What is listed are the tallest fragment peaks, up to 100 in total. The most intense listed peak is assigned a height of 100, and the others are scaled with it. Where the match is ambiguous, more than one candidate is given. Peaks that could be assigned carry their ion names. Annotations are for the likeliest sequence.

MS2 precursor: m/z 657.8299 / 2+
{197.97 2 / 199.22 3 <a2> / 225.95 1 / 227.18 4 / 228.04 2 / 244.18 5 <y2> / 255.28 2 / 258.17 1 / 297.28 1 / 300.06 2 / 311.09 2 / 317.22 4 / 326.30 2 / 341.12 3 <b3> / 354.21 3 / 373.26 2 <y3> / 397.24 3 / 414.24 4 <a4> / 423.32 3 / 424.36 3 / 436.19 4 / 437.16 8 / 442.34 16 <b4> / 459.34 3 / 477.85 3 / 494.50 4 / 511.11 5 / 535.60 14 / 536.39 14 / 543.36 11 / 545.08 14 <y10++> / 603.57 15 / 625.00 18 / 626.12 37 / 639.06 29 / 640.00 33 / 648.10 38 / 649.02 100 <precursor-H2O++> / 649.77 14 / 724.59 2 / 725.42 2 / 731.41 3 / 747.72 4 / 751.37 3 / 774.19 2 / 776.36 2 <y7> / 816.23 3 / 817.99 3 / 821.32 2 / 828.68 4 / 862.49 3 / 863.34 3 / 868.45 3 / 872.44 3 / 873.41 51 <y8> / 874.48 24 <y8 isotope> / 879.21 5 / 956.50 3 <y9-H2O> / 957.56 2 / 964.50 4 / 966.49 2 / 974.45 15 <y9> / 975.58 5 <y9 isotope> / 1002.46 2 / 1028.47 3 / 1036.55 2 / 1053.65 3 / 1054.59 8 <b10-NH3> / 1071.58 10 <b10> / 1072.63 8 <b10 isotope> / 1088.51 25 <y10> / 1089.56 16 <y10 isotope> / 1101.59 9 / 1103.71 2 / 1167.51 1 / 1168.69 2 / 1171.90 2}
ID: LINTPDSSNEPK (almost certain)
PTMs: none
Elemental formula: C55H91N15O22
Theoretical neutral mass: 1313.6463 Da
Precursor mass error: -0.8 ppm
Bonds covered: 6 of 11

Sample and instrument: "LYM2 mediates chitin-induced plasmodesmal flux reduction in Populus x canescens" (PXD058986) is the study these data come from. Taxon: Populus tremula x Populus alba. Sample details: strain: INRA 717-1B4; material: leaf; extract: chitin bead affinity pull-down, SDS-PAGE gel slice in-gel tryptic digest. The digestion used trypsin. These spectra were measured on LTQ Orbitrap Velos. Fragments were measured at unit resolution, so match them within 0.5 m/z.